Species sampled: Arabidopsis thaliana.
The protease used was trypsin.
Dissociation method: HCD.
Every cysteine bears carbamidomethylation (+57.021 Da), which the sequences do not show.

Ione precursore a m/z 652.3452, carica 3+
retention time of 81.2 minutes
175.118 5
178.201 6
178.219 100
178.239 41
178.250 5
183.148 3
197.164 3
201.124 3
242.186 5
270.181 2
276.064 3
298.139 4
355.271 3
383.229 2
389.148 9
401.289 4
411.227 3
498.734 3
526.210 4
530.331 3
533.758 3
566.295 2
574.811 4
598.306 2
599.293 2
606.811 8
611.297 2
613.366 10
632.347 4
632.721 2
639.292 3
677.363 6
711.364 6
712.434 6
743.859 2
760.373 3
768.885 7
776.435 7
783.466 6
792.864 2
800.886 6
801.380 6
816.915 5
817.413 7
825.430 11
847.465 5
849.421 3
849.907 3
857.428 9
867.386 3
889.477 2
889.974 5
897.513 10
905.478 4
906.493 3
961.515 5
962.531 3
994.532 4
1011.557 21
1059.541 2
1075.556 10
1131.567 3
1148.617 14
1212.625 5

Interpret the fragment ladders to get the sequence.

Precursor m/z 652.3452, charge 3+, neutral mass 1954.014 Da.

Stepping through the y ions from the C-terminus, beginning from water plus a proton (19.018):
y1 175.118: +156.100 = R
y3 401.289: +226.171 = perhaps L/I + L/I
y4 530.331: +129.042 = E
y5 677.363: +147.032 = M(+15.99)
y6 776.435: +99.072 = V
y7 847.465: +71.030 = A
y8 961.515: +114.050 = N
y9 1075.556: +114.041 = N
y10 1212.625: +137.069 = H
MH+ - last y ion: 742.40 = an unread stretch

b ions, from the N-terminus, starting at a proton (1.007):
b2 242.186: +241.179 = tentatively K + L/I, order unknown
b3 355.271: +113.085 = L/I
b? 994.532: +639.261 = an unread stretch

Across the two ladders, b 355.271 to the complement of y 1212.625: 388.13 = an unread stretch

From these steps alone: (241.179 Da)L(388.13 Da)HNNAVM[Oxidation]E(226.171 Da)R. L is written for L/I.

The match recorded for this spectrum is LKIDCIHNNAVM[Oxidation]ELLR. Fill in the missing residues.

Gap 241.179 -> LK (241.179)
Gap 388.13 -> DC[Carbamidomethyl]I (388.142)
Gap 226.171 -> LL (226.168)
Whole peptide: calculated 1954.013 Da, measured 1954.014.

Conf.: near certain
Interpreted peaks:
175.118 → y1
401.289 → y3
530.331 → y4
677.363 → y5
776.435 → y6
847.465 → y7
961.515 → y8
1075.556 → y9
1212.625 → y10
606.811 → y10(2+)
800.886 → y13(2+)
857.428 → y14(2+)
242.186 → b2
355.271 → b3
994.532 → b8
613.366 → y5-64
712.434 → y6-64
897.513 → y8-64
1011.557 → y9-64
1148.617 → y10-64
574.811 → y10-64(2+)
598.306 → y10-17(2+)
768.885 → y13-64(2+)
825.430 → y14-64(2+)
801.380 → y13(2+) M+1